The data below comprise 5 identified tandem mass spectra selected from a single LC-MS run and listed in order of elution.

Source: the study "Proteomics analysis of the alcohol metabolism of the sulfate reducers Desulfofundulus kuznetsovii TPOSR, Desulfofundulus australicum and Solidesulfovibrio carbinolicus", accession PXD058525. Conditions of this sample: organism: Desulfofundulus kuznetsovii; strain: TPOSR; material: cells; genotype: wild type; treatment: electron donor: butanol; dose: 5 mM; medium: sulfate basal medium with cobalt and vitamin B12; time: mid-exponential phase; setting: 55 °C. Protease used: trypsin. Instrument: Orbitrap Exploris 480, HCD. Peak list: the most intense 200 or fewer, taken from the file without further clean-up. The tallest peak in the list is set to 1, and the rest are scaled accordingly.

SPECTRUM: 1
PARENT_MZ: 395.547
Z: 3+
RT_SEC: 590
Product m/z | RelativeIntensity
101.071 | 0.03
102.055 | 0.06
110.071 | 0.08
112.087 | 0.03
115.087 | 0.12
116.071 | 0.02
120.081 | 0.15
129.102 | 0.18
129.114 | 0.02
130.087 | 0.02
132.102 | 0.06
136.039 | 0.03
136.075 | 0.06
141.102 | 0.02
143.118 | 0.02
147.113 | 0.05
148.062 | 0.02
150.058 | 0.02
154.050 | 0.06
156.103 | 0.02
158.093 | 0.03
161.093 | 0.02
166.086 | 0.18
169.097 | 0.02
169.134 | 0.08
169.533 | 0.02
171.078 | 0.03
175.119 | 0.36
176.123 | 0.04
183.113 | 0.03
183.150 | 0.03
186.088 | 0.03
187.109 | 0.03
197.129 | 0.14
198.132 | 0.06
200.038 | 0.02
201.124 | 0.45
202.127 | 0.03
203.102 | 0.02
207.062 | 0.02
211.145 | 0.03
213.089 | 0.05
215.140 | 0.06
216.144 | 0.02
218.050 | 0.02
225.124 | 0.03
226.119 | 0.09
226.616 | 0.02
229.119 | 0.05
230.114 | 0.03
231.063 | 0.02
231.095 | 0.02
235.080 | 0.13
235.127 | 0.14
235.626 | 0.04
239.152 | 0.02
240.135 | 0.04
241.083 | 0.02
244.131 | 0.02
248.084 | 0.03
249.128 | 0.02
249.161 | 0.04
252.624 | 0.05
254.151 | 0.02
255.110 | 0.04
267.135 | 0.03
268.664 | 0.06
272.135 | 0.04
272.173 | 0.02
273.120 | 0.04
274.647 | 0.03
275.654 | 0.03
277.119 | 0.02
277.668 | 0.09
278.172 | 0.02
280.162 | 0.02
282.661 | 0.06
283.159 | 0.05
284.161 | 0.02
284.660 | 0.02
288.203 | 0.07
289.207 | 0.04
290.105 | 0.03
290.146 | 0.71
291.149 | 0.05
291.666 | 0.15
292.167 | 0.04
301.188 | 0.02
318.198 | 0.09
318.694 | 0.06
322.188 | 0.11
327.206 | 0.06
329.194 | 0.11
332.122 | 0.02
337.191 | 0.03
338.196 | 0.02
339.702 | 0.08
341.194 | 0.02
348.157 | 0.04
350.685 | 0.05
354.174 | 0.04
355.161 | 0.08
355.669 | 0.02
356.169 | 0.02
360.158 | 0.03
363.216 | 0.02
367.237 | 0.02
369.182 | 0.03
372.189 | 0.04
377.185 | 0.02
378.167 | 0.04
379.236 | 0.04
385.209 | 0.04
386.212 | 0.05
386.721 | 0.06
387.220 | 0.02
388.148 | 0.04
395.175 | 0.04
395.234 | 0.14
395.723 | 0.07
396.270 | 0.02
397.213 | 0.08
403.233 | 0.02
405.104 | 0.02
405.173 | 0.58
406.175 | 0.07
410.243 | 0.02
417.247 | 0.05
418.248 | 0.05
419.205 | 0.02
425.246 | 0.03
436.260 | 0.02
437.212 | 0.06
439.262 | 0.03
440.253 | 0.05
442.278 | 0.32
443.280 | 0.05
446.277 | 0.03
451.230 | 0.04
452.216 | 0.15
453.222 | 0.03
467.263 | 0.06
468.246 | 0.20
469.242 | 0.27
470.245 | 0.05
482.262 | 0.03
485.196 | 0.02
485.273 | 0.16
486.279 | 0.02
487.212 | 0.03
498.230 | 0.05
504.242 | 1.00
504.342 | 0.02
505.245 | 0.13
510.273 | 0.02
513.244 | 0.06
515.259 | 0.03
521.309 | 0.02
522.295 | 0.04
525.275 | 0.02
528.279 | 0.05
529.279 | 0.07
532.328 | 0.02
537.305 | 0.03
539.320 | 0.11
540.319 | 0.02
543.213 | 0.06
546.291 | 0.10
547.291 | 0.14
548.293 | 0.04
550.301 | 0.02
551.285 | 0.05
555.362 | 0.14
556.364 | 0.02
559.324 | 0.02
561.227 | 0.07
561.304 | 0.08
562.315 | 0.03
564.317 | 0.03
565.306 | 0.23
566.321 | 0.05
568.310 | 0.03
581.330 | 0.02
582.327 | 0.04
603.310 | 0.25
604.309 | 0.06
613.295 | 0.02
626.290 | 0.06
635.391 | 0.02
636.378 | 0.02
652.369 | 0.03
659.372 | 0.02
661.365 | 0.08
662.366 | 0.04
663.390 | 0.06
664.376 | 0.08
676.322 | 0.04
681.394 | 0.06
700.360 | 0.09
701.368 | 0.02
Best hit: QKDLPVVDDR
Chance of being right: 99%
PTMs: none; Elemental formula: C50H85N15O18; Stretches of unproven order: Q1-D3
Ions assigned:
175.119,y1
290.146,y2
405.173,y3
504.242,y4
252.624,y4^2+
603.310,y5
700.360,y6
350.685,y6^2+
372.189,b3
485.273,b4
582.327,b5
291.666,b5^2+
681.394,b6
158.093,y1-NH3
272.135,y2-H2O
273.120,y2-NH3
388.148,y3-NH3
487.212,y4-NH3
239.152,b2-H2O
240.135,b2-NH3
120.081,b2-H2O^2+
354.174,b3-H2O
355.161,b3-NH3
467.263,b4-H2O
468.246,b4-NH3
564.317,b5-H2O
282.661,b5-H2O^2+
663.390,b6-H2O
101.071,a1
169.134,internal PV-CO
183.150,internal LP-CO
197.129,internal PV
201.124,internal DL-CO
211.145,internal LP
229.119,internal DL
231.063,internal DD
244.131,internal KD
112.087,imm(R-NH3)
129.114,imm(R)
176.123,y1 iso1
202.127,internal DL-CO iso1
291.149,y2 iso1
292.167,b5^2+ iso1
406.175,y3 iso1
486.279,b4 iso1
505.245,y4 iso1
604.309,y5 iso1
701.368,y6 iso1

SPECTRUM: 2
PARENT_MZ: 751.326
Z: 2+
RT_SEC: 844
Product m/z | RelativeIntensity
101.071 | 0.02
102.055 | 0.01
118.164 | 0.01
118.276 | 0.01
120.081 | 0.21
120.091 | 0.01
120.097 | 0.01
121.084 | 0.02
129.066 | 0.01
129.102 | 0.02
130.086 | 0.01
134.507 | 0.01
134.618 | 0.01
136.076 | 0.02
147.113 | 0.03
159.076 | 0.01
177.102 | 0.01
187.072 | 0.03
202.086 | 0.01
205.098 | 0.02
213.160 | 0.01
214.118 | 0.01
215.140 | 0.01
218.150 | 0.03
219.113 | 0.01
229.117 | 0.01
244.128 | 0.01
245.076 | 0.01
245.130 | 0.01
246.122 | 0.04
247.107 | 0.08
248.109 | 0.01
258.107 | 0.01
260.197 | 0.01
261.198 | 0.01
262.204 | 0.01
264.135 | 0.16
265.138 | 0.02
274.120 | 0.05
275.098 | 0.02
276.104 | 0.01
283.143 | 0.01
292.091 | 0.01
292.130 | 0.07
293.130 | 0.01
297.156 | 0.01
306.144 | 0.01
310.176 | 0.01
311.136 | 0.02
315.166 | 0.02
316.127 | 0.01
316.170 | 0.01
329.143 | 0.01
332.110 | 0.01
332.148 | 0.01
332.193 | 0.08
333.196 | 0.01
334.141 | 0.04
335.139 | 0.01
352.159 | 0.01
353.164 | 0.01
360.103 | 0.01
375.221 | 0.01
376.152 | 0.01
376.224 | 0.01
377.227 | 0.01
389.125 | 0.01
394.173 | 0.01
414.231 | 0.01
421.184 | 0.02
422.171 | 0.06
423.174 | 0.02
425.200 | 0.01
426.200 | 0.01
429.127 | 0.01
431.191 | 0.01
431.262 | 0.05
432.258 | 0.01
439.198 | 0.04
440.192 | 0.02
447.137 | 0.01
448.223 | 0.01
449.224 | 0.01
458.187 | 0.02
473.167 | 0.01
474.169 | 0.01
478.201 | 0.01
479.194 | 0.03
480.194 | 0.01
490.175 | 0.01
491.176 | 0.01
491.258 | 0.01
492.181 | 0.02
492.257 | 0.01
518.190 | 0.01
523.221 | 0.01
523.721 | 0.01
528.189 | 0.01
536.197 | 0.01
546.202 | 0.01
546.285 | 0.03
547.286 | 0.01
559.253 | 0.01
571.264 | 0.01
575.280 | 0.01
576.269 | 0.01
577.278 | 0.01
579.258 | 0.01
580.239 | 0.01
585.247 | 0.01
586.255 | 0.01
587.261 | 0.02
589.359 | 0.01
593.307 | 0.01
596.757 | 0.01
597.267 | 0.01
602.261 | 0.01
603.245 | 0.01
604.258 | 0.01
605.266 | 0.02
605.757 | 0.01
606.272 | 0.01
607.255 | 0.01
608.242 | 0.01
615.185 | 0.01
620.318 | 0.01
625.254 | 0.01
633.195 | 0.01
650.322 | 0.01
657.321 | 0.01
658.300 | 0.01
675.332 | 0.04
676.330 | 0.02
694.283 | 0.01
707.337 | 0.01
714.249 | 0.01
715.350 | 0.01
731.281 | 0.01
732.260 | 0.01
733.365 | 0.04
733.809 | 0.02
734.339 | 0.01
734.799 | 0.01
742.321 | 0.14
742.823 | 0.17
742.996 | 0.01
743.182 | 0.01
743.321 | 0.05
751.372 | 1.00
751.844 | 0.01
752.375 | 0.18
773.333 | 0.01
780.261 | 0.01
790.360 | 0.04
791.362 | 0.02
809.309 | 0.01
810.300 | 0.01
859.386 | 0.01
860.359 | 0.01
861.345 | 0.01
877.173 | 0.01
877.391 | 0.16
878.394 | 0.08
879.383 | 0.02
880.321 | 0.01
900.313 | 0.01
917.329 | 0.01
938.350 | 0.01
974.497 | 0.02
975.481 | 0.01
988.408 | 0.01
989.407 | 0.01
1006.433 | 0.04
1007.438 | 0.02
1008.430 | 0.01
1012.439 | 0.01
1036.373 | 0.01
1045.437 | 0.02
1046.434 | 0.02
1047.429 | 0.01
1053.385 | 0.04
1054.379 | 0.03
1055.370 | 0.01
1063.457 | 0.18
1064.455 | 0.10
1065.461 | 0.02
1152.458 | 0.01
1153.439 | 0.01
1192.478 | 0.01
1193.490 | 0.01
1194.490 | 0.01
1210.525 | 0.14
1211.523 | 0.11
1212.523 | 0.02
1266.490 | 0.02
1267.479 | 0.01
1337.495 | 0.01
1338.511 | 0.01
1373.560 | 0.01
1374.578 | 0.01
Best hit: QYFGESDEDVNAK
Chance of being right: 99%
PTMs: none; Elemental formula: C64H92N16O26; Stretches of unproven order: Q1-Y2
Ions assigned:
147.113,y1
218.150,y2
332.193,y3
431.262,y4
546.285,y5
675.332,y6
790.360,y7
877.391,y8
1006.433,y9
1063.457,y10
1210.525,y11
292.130,b2
439.198,b3
129.102,y1-H2O
130.086,y1-NH3
315.166,y3-NH3
414.231,y4-NH3
657.321,y6-H2O
658.300,y6-NH3
773.333,y7-NH3
859.386,y8-H2O
860.359,y8-NH3
1045.437,y10-H2O
1046.434,y10-NH3
523.221,y10-H2O^2+
1193.490,y11-NH3
596.757,y11-H2O^2+
274.120,b2-H2O
421.184,b3-H2O
422.171,b3-NH3
479.194,b4-NH3
607.255,b5-H2O
608.242,b5-NH3
694.283,b6-H2O
809.309,b7-H2O
810.300,b7-NH3
938.350,b8-H2O
1053.385,b9-H2O
1152.458,b10-H2O
1153.439,b10-NH3
1266.490,b11-H2O
1338.511,b12-NH3
101.071,a1
264.135,a2
742.321,precursor-H2O^2+
159.076,internal GE-CO
177.102,internal FG-CO
187.072,internal GE
205.098,internal FG
214.118,internal VN
245.076,internal DE
316.127,internal FGE-H2O
329.143,internal DVN
332.110,internal ESD
334.141,internal FGE
360.103,internal DED
447.137,internal SDED
458.187,internal EDVN
102.055,imm(E)
120.081,imm(F)
136.076,imm(Y)
121.084,imm(F) iso1
265.138,a2 iso1
316.170,y3-NH3 iso1
333.196,y3 iso1
423.174,b3-NH3 iso1
480.194,b4-NH3 iso1
523.721,y10-H2O^2+ iso1
547.286,y5 iso1
676.330,y6 iso1
742.823,precursor-H2O^2+ iso1
743.321,precursor-H2O^2+ iso2
791.362,y7 iso1
878.394,y8 iso1
1007.438,y9 iso1
1047.429,y10-NH3 iso1
1054.379,b9-H2O iso1
1064.455,y10 iso1
1065.461,y10 iso2
1194.490,y11-NH3 iso1
1211.523,y11 iso1
1212.523,y11 iso2

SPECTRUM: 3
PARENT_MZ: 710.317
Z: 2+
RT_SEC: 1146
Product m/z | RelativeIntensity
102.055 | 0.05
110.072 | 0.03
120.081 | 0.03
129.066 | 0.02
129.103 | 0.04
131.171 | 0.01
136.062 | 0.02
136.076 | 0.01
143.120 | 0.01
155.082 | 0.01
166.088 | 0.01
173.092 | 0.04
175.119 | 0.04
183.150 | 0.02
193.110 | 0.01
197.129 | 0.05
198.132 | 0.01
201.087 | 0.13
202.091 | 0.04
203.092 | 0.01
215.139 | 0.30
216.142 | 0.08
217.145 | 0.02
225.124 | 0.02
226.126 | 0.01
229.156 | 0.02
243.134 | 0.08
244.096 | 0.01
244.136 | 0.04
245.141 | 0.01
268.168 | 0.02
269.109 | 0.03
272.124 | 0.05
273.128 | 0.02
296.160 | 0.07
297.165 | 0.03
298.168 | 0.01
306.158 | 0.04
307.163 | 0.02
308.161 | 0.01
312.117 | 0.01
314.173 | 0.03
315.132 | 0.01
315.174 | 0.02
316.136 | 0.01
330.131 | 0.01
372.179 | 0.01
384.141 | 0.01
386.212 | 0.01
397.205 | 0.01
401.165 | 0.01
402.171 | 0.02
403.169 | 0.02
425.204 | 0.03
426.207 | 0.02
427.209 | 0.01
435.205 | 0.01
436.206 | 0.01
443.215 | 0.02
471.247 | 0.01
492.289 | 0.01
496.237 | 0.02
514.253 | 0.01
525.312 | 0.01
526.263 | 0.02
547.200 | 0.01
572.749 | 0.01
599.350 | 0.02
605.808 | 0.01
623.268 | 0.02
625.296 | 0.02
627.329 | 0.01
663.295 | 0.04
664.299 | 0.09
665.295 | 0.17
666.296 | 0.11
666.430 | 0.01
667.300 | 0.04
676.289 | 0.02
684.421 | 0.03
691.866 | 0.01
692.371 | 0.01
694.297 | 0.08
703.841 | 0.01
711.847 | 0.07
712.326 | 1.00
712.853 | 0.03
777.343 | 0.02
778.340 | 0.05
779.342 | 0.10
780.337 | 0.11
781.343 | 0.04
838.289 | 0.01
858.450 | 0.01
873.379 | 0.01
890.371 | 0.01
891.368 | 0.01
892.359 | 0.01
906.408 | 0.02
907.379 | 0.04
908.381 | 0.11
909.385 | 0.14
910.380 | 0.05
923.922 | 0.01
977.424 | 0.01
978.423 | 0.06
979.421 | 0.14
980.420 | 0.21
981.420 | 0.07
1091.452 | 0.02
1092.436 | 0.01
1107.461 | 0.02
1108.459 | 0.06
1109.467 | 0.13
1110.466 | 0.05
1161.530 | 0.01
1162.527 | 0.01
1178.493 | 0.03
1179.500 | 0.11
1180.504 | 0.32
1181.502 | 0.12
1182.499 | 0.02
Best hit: EIAEAENPMEMR
Chance of being right: 99%
PTMs: none; Elemental formula: C57H94N16O22S2; Stretches of unproven order: E1-I2, P8-M9
Ions assigned:
175.119,y1
306.158,y2
435.205,y3
663.295,y5
777.343,y6
977.424,y8
243.134,b2
314.173,b3
443.215,b4
514.253,b5
225.124,b2-H2O
296.160,b3-H2O
425.204,b4-H2O
496.237,b5-H2O
102.055,a1
215.139,a2
216.142,a2 iso1
217.145,a2 iso2
297.165,b3-H2O iso1
298.168,b3-H2O iso2
426.207,b4-H2O iso1
427.209,b4-H2O iso2

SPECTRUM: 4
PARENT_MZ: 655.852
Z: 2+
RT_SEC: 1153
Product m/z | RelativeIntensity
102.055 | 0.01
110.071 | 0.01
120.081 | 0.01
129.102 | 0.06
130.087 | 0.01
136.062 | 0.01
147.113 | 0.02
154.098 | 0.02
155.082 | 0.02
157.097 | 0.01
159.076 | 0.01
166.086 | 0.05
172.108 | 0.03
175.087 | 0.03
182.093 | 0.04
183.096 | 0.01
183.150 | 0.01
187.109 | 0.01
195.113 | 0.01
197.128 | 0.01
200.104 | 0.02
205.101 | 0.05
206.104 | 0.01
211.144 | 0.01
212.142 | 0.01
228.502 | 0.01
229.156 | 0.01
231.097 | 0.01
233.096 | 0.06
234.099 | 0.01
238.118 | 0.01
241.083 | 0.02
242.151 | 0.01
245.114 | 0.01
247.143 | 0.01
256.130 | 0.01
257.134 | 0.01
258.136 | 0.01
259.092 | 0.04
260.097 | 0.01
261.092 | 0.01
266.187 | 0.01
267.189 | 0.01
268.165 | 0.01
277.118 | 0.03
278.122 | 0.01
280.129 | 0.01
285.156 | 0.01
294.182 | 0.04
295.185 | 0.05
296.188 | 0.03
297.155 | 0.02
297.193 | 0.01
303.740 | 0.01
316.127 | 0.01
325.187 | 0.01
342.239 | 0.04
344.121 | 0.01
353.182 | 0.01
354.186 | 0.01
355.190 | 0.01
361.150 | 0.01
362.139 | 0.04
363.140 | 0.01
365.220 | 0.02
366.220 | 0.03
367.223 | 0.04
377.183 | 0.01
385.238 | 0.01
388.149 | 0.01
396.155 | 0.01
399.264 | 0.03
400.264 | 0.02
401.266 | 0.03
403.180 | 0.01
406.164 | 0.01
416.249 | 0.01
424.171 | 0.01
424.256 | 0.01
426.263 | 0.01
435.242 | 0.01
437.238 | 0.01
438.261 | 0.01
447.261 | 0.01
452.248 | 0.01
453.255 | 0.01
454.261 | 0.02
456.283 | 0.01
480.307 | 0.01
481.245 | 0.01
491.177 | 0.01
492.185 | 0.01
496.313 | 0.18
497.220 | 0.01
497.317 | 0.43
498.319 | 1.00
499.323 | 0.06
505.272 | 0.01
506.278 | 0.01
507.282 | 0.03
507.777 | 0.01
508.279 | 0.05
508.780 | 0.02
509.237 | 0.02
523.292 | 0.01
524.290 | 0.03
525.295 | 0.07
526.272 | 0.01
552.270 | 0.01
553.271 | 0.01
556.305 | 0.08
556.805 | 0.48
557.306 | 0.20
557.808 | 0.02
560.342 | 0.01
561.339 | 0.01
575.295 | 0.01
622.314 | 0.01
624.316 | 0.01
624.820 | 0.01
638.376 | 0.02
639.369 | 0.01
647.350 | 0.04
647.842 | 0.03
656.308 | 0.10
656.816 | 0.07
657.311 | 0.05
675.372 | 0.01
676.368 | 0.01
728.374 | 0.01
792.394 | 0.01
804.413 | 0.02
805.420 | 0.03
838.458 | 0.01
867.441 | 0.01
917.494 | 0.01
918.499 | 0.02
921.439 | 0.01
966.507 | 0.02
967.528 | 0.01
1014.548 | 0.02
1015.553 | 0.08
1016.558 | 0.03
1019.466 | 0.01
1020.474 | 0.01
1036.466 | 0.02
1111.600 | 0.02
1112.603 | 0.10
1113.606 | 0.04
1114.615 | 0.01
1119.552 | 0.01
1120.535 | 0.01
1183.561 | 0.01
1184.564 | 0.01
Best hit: QAPPLEDISGGVK
Chance of being right: 90%
PTMs: none; Elemental formula: C57H95N15O20; Stretches of unproven order: Q1-A2, S9-V12
Ions assigned:
147.113,y1
447.261,y5
560.342,y6
675.372,y7
804.413,y8
917.494,y9
1014.548,y10
507.777,y10^2+
1111.600,y11
556.305,y11^2+
200.104,b2
297.155,b3
129.102,y1-H2O
130.087,y1-NH3
229.156,y2-NH3
182.093,b2-H2O
280.129,b3-NH3
377.183,b4-NH3
172.108,a2
102.055,imm(E)
183.096,b2-H2O iso1

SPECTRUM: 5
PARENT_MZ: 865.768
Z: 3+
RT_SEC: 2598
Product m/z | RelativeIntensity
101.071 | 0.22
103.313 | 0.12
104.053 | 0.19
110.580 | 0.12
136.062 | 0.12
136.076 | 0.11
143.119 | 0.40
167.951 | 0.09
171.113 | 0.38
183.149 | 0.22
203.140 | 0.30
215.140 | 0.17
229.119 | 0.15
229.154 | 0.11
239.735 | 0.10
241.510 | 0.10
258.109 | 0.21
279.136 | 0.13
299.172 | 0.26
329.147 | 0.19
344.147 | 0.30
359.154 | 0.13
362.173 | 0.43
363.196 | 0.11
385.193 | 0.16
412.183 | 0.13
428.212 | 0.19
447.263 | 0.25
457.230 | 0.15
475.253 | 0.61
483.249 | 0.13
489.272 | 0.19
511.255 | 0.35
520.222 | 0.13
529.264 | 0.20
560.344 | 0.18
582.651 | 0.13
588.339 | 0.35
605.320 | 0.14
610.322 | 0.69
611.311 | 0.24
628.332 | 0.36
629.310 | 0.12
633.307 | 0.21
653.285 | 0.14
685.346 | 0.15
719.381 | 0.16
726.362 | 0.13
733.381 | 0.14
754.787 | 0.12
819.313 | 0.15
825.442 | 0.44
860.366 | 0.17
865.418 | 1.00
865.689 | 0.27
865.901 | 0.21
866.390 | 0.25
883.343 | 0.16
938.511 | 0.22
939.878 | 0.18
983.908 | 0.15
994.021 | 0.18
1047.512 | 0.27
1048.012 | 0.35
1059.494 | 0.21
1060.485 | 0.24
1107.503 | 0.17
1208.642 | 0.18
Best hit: GIMTVDEAELAADAGAAAIVVSNHGGR
Chance of being right: 90%
PTMs: none; Elemental formula: C108H179N33O39S; Stretches of unproven order: G1-I2, M3-V5, D6-L10, A12-A14, G15-A18, V21-R27
Ions assigned:
726.362,y7
825.442,y8
938.511,y9
1208.642,y13
733.381,y16^2+
1047.512,y22^2+
171.113,b2
1059.494,b10
385.193,b4-H2O
143.119,a2
258.109,internal AAD
329.147,internal AADA
344.147,internal VDE
104.053,imm(M)
1048.012,y22^2+ iso1